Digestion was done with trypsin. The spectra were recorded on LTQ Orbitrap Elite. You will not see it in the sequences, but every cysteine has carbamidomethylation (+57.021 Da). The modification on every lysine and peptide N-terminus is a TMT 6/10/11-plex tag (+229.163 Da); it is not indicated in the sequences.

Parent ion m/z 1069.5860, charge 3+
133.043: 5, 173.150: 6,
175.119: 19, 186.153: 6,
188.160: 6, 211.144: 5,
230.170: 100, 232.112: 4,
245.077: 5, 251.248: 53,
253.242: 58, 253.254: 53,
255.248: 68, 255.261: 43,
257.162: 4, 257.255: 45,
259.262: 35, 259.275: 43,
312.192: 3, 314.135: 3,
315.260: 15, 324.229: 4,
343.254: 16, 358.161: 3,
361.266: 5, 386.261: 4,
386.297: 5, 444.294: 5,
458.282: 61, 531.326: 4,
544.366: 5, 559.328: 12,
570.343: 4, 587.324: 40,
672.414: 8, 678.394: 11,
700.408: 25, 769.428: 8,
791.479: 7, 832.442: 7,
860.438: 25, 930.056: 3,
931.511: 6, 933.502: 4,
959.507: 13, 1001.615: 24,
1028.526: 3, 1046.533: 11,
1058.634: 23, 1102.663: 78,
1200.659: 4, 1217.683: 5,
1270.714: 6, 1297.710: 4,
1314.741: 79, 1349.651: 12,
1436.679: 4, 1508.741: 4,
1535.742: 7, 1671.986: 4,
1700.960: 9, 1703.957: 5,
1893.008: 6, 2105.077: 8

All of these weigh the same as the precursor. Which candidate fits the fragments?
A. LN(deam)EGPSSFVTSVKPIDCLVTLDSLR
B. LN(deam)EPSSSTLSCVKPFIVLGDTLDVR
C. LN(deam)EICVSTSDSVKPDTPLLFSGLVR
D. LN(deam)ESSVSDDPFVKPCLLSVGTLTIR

LN(deam)EICVSTSDSVKPDTPLLFSGLVR, listed as C.

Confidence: 99%
Annotation:
  133.043 immonium C(cam)
  175.119 y1
  211.144 internal PL
  230.170 intact tag
  245.077 internal N(deam)E
  257.162 y2-NH3
  312.192 internal TPL
  314.135 internal PDT
  315.260 a1
  324.229 internal PLL
  343.254 b1
  358.161 internal N(deam)EI
  444.294 y4
  458.282 b2
  531.326 y5
  544.366 internal SVK
  559.328 a3
  570.343 internal KPD
  587.324 b3
  672.414 a4
  678.394 y6
  700.408 b4
  791.479 y7
  832.442 a5
  860.438 b5
  931.511 a6
  959.507 b6
  1001.615 y9
  1028.526 b7-H2O
  1046.533 b7
  1102.663 y10
  1200.659 y11-NH3
  1217.683 y11
  1297.710 y12-NH3
  1314.741 y12
  1349.651 b10
  1436.679 b11
  1535.742 b12
  1671.986 y13
  1893.008 b13
  2105.077 b15